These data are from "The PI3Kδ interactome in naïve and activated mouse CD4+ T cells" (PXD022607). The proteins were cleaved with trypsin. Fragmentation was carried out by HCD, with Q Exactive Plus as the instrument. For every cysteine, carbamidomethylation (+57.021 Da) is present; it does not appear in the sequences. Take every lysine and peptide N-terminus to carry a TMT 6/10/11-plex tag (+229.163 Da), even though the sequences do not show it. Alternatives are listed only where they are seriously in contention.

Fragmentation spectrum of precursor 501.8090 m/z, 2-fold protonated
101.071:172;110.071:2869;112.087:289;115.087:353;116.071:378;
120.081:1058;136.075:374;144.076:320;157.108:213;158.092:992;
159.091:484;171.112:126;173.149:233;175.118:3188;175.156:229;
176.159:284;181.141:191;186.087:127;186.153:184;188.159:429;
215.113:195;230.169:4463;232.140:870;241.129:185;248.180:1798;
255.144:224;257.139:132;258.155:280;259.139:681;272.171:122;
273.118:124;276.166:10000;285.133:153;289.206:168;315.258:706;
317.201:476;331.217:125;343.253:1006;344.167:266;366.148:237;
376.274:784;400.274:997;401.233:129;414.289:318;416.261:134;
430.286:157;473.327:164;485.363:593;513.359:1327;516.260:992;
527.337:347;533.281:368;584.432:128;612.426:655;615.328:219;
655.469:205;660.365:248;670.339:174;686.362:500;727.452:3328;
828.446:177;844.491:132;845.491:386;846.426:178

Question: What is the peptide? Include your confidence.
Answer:
  LGLVDTR - 95%

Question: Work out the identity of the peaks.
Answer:
m/z 276.17: y2
m/z 230.17: tag ion
m/z 727.45: b5
m/z 175.12: y1
m/z 513.36: b3
m/z 343.25: b1
m/z 400.27: b2
m/z 158.09: y1-17
m/z 315.26: a1
m/z 259.14: y2-17
m/z 612.43: b4
m/z 485.36: a3
m/z 112.09: Imm-R-17
m/z 258.16: y2-18
m/z 660.37: y6
m/z 157.11: y1-18
m/z 584.43: a4
m/z 171.11: int GL

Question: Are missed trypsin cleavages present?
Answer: Zero.

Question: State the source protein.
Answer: Integrator complex assembly factor WDR73 (Wdr73, Q9CWR1), residues 200 to 206.

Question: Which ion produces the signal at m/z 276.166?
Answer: m/z 276.166 is assigned as y2, that is, the last 2 residues (TR), charge 1+.

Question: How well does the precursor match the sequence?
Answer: The computed m/z is 501.8109; the error is therefore -3.8 ppm.